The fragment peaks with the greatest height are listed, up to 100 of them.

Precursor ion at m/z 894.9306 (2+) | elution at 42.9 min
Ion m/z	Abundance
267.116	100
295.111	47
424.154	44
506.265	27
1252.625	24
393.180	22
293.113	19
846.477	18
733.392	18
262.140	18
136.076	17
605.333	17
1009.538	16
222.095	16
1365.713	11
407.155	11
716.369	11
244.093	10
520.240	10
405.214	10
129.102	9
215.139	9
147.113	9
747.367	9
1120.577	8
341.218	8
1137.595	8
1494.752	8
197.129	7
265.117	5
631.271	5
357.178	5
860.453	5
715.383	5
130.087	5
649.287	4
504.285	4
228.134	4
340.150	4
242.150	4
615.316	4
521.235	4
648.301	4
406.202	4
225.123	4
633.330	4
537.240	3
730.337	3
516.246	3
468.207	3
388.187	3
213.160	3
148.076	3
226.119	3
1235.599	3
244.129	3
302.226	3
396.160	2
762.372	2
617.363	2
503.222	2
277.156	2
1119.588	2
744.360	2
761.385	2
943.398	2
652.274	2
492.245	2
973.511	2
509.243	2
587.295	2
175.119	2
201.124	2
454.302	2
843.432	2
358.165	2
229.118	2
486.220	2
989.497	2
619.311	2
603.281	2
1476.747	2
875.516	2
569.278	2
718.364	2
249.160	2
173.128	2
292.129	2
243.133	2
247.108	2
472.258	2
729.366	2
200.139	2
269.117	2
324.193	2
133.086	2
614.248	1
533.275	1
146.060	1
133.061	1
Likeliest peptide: MYEIDQYIQVLMDK [firm]
Chemical formula: C80H125N17O25S2 | Order not shown by the fragments: M1-Y2
Peaks accounted for: 129.102 -> y1-H2O; 130.087 -> y1-NH3; 136.076 -> Imm-Y; 147.113 -> y1; 200.139 -> internal QV-CO; 201.124 -> internal ID-CO; 213.160 -> internal VL; 215.139 -> internal EI-CO; 225.123 -> internal EI-H2O; 228.134 -> internal QV; 229.118 -> internal ID; 242.150 -> internal IQ; 243.133 -> internal EI; 244.093 -> internal DQ; 244.129 -> y2-H2O; 249.160 -> internal YI-CO; 262.140 -> y2; 265.117 -> internal YE-CO; 267.116 -> a2; 277.156 -> internal YI; 292.129 -> internal QY; 293.113 -> internal YE; 295.111 -> b2; 341.218 -> internal IQV; 357.178 -> internal IDQ; 393.180 -> y3; 396.160 -> a3; 405.214 -> internal QYI; 407.155 -> internal DQY; 424.154 -> b3; 454.302 -> internal IQVL; 472.258 -> internal QVLM; 486.220 -> internal EIDQ; 504.285 -> internal YIQV; 506.265 -> y4; 509.243 -> a4; 520.240 -> internal IDQY; 533.275 -> internal QYIQ; 537.240 -> b4; 605.333 -> y5; 715.383 -> y6-H2O; 716.369 -> y6-NH3; 733.392 -> y6; 846.477 -> y7; 1009.538 -> y8; 1119.588 -> y9-H2O; 1120.577 -> y9-NH3; 1137.595 -> y9; 1235.599 -> y10-NH3; 1252.625 -> y10; 1365.713 -> y11; 1476.747 -> y12-H2O; 1494.752 -> y12

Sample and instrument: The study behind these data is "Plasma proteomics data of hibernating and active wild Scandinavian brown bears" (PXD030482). The biological material was derived from Ursus arctos arctos. Peptides were generated by digestion with trypsin. Setup: Q Exactive HF, HCD.